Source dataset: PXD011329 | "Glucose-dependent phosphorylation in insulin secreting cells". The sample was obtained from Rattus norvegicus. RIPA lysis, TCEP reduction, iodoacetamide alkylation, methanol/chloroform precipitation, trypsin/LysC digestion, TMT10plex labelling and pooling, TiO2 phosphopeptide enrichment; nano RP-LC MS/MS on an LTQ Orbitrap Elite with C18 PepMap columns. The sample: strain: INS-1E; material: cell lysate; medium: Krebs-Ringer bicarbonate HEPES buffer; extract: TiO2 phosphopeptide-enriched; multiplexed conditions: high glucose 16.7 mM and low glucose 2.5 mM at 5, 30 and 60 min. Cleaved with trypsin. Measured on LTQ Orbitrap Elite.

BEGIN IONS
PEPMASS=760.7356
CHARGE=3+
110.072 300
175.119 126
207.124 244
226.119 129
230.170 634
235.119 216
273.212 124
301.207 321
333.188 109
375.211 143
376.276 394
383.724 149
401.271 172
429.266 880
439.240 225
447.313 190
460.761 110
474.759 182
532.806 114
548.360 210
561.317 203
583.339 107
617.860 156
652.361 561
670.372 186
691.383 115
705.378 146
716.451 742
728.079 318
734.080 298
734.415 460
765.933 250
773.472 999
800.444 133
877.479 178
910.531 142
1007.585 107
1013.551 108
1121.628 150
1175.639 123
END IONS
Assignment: [TMT6plex]-AQPGS[Phospho]PQALGGPHGPATAK[TMT6plex] (prob. 99%)
Modifications: a TMT 6/10/11-plex tag on the N-terminus, phosphorylation on S5 and a TMT 6/10/11-plex tag on K19; Molecular formula: C91[13C]8H161N26[15N]2O31P; Calculated monoisotopic mass: 2279.1829 Da; Matched intensity: 79%; From protein: Caskin-1 (Caskin1, Q8VHK2); Neutral mass: 2279.185 Da
Fragment assignments: imm. H (110.072) | PH-CO internal (207.124) | QP internal (226.119) | tag ion (230.170) | PH internal (235.119) | a1 (273.212) | b1 (301.207) | y1 (376.276) | a2 (401.271) | b2 (429.266) | y2 (447.313) | y9^2 (532.806) | y3 (548.360) | y10^2 (561.317) | b4 (583.339) | y11^2 (617.860) | b5-H3PO4 (652.361) | b13-H3PO4^2 (705.378) | y5 (716.451) | precursor-H3PO4^3 (728.079) | y14^2 (765.933) | y6 (773.472) | y15-H3PO4^2 (800.444) | b7-H3PO4 (877.479) | y7 (910.531) | y8 (1007.585) | y10 (1121.628) | b11-H3PO4 (1175.639)